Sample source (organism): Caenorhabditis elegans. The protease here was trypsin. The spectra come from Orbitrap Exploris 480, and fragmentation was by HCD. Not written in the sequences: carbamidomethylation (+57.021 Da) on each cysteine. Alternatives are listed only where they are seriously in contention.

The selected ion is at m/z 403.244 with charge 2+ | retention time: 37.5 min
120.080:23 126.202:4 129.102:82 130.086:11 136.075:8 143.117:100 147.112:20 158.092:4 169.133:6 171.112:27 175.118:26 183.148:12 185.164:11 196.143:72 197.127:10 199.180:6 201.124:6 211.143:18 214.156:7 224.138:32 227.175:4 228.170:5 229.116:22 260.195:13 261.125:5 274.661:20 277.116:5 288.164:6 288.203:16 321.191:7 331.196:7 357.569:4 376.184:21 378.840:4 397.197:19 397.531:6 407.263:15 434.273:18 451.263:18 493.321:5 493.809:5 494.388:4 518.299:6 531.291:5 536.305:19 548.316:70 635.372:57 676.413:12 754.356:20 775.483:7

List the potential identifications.
AVVEFLK
Assignment confidence: 0.98

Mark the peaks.
mz,ion
147.112,y1+
260.195,y2+
407.263,y3+
536.305,y4+
635.372,y5+
171.112,b2+
129.102,y1-H2O+
130.086,y1-NH3+
518.299,y4-H2O+
143.117,a2+
376.184,internal VEF
120.080,imm(F)